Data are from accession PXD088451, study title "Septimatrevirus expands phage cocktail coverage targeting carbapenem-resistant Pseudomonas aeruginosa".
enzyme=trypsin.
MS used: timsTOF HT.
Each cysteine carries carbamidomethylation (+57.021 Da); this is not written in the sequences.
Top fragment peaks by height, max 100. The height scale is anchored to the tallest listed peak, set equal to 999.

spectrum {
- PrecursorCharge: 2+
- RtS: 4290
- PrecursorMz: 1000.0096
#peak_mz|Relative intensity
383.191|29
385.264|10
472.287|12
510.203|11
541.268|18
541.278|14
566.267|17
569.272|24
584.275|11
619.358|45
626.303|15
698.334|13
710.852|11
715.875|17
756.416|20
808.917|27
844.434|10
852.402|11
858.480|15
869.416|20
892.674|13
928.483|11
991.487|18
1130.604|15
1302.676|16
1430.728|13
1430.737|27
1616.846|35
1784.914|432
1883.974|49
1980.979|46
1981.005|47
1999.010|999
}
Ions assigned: 472.287 y4+, 619.358 y5+, 756.416 y6+, 1130.604 y10+, 1302.676 y12+, 1430.737 y14+, 715.875 y14++, 808.917 y15++, 844.434 y16++, 1784.914 y17+, 1883.974 y18+, 383.191 b4+, 569.272 b5+, 626.303 b6+, 869.416 b9+, 541.278 a5+, 991.487 precursor-NH3++, 1999.010 precursor+
Leading candidate: DVPAWGATATTATHFSPLR (confident, 99%)
Chemical formula: C90H135N25O27
Error: +4.4 ppm
Bond coverage: 11 of 18
Neutral mass: 1998.005 Da